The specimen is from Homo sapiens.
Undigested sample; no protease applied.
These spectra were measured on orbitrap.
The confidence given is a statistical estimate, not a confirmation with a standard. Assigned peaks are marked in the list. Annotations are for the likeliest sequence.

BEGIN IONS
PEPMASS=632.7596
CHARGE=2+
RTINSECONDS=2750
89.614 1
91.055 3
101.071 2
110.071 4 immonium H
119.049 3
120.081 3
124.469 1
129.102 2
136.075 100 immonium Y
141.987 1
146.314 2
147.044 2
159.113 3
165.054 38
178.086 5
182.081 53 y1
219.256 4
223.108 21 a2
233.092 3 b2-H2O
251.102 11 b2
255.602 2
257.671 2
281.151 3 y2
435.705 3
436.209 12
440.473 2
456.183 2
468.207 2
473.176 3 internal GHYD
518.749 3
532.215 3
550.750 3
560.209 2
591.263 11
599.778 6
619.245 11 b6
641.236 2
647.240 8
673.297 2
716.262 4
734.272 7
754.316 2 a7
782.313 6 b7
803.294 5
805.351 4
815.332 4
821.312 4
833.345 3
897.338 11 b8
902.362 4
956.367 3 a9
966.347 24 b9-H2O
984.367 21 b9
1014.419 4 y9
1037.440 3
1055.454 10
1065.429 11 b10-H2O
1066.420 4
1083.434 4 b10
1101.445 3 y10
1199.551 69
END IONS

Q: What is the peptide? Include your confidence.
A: YSSSGHYDSVY (almost certain)

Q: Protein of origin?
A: UDP-N-acetylglucosamine transferase subunit ALG13 (ALG13, Q9NP73), residues 340 to 350.

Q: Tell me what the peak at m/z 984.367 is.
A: mz=984.367; ion=b9; description=the first 9 residues (YSSSGHYDS), charge 1+